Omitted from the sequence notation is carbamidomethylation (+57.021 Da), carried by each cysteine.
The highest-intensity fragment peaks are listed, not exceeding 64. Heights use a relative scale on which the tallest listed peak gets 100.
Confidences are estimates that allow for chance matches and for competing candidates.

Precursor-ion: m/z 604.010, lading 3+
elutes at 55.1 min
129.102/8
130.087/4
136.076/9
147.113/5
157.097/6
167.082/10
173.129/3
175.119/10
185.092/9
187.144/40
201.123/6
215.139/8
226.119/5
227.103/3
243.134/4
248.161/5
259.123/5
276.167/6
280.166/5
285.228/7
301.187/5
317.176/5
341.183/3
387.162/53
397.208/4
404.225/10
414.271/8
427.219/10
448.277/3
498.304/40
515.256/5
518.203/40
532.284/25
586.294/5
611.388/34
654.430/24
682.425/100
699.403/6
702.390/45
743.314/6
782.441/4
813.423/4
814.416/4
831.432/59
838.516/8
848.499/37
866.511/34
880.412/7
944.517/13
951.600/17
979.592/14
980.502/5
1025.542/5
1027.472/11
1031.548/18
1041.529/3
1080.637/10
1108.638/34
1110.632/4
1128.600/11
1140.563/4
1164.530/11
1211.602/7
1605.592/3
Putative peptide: RLLDLAPSIEVAQQTR (99%)
PTMs: none
Chemical formula: C78H136N24O25
Theoretical neutral mass: 1809.0108 Da
Explained intensity: 68%
Species: Schistosoma mansoni
Precursor neutral mass: 1809.008 Da
Peak identities: internal-PS-CO = 157.097, internal-PS-H2O = 167.082, internal-SI-CO = 173.129, y1 = 175.119, internal-PS = 185.092, internal-SI = 201.123, internal-IE-CO = 215.139, internal-IE = 243.134, y2 = 276.167, internal-DLAP = 397.208, y3 = 404.225, internal-PSIE = 427.219, b4 = 498.304, y4-NH3 = 515.256, y4 = 532.284, y5-NH3 = 586.294, b5 = 611.388, a6 = 654.430, b6 = 682.425, y6 = 702.390, y7-H2O = 813.423, y7 = 831.432, a8 = 838.516, b8-H2O = 848.499, b8 = 866.511, y8 = 944.517, a9 = 951.600, b9 = 979.592, y9 = 1031.548, a10 = 1080.637, b10 = 1108.638, y10 = 1128.600

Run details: The specimen is from Schistosoma mansoni. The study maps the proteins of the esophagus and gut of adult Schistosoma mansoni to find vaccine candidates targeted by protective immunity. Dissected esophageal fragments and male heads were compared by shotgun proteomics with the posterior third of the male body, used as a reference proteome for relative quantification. The sample: material: esophageal fragment; time: adult, 45 days after mouse infection. Peptides were generated by digestion with trypsin.